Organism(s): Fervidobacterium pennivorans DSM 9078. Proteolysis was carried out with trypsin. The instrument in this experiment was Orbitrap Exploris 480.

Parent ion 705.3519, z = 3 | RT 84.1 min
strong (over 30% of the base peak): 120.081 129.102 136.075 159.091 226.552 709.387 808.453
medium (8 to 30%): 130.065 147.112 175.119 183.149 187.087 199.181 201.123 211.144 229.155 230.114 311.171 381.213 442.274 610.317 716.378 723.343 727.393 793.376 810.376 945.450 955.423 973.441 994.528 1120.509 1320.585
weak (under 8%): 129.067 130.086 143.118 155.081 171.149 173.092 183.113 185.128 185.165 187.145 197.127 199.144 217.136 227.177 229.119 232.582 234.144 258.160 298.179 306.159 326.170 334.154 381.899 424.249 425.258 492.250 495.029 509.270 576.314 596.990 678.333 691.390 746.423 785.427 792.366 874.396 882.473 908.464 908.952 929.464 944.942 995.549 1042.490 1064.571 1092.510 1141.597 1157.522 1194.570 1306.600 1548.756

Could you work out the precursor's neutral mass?
It comes to 2113.034 Da, via (m/z − 1.00728) × 3.

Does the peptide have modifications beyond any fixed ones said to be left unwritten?
No, nothing to report.

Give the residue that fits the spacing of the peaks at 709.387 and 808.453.
Subtraction gives 99.066, which matches the residue mass of valine (V) (99.068).

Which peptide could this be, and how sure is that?
VVSHANDSYFWVVTQFSK (confident)

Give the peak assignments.
120.081 (immonium F), 129.102 (y1-18), 130.086 (y1-17), 136.075 (immonium Y), 147.112 (y1), 159.091 (immonium W), 171.149 (a2), 183.113 (int VT-18), 199.144 (b2), 201.123 (int VT), 230.114 (int TQ), 234.144 (y2), 306.159 (int FW-28), 334.154 (int FW), 381.213 (y3), 492.250 (y4-17), 509.270 (y4), 610.317 (y5), 709.387 (y6), 723.343 (b7), 792.366 (b8-18), 808.453 (y7), 810.376 (b8), 955.423 (b9-18), 973.441 (b9), 994.528 (y8), 1092.510 (a10), 1120.509 (b10), 1141.597 (y9), 1306.600 (b11)

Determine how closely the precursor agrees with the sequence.
Calculated m/z 705.3496 implies an error of +3.3 ppm.

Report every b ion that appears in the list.
b2, b7, b8, b9, b10 and b11.

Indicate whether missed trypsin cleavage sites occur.
No site was missed.